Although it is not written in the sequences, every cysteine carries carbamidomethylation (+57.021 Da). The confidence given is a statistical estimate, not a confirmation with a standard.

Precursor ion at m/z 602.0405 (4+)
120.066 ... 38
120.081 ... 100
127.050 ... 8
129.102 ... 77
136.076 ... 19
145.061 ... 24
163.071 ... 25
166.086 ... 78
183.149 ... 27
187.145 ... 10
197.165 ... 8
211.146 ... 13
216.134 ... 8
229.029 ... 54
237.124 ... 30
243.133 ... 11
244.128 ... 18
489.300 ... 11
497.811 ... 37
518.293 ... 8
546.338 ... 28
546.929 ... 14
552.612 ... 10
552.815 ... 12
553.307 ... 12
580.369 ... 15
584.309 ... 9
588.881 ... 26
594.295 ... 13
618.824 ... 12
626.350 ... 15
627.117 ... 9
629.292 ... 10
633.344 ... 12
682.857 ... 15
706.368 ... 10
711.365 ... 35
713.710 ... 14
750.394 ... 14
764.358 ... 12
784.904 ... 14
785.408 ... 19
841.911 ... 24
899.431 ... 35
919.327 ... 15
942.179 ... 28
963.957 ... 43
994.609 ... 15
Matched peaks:
- 120.08: imm F
- 136.08: imm Y
- 166.09: y1
- 237.12: y2
- 552.82: b9++
- 682.86: b11++
- 711.37: b12++
- 784.90: b13++
- 785.41: b13++ isotope
- 841.91: b14++
- 899.43: b15++
- 963.96: b16++
Peptide matches:
- KIKTADRQYMEGFNDELEAF | 90%
Elemental formula: C106H161N27O35S; Calculated mass: 2404.1369 Da; Error: -1.7 ppm; Bond coverage: 9 of 19; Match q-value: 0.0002; From protein: Hsp90 co-chaperone Cdc37 (CDC37, Q16543); Protein positions: 240-259; Organism: Homo sapiens; Measured neutral mass: 2404.133 Da

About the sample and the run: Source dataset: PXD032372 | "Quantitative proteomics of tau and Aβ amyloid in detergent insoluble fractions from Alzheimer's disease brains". organism=Homo sapiens. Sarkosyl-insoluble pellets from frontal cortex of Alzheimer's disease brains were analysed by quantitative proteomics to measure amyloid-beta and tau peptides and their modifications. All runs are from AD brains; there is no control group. Experimental condition: material: frontal cortex; clinical group: Alzheimer's disease. Enzyme: Lys-N. Fragmentation: HCD; instrument: Orbitrap Eclipse.